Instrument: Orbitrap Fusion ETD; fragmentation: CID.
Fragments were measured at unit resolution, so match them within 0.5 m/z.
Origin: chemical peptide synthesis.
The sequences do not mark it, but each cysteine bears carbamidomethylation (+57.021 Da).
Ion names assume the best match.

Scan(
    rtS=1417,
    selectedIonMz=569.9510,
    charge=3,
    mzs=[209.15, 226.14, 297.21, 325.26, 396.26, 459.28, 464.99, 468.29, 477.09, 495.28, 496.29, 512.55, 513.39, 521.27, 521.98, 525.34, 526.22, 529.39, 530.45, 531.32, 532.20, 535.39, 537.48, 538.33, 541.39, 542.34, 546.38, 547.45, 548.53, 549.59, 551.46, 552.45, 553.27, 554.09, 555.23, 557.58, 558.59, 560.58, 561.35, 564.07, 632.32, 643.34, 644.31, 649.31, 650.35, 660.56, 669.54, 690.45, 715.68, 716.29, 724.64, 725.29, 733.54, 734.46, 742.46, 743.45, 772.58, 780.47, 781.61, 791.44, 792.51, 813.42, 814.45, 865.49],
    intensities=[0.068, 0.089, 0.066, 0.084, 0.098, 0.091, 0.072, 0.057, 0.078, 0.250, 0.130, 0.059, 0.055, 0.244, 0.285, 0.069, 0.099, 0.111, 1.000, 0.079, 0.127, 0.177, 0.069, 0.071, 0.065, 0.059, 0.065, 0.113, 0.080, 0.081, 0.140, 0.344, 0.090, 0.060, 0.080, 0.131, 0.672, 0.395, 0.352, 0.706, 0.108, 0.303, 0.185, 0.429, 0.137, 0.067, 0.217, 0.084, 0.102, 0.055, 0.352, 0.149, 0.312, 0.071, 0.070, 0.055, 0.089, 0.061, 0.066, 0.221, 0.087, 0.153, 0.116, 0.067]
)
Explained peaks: 690.45 -> y6; 791.44 -> y7; 396.26 -> y7^2+; 464.99 -> y8^2+; 530.45 -> y9^2+; 669.54 -> y11^2+; 733.54 -> y12^2+; 532.20 -> y13^3+; 649.31 -> b5; 325.26 -> b5^2+; 780.47 -> b6; 459.28 -> b7^2+; 781.61 -> b13^2+; 226.14 -> b2-17; 632.32 -> b5-17; 772.58 -> b13-18^2+; 521.27 -> y9-18^2+ or b13^3+; 564.07 -> precursor-18^3+; 650.35 -> b5 isotope; 792.51 -> y7 isotope
Peptide call: NKQYDMHTEVTTLK
Match confidence: secure
Other candidates: -
Mods: none
Molecular formula: C73H118N20O25S
Theoretical neutral mass: 1706.8298 Da
Precursor mass error: +0.8 ppm
Backbone bonds with an ion: 8 of 13
Precursor neutral mass: 1706.831 Da
Stretches of unproven order: Y4-D5, E9-L13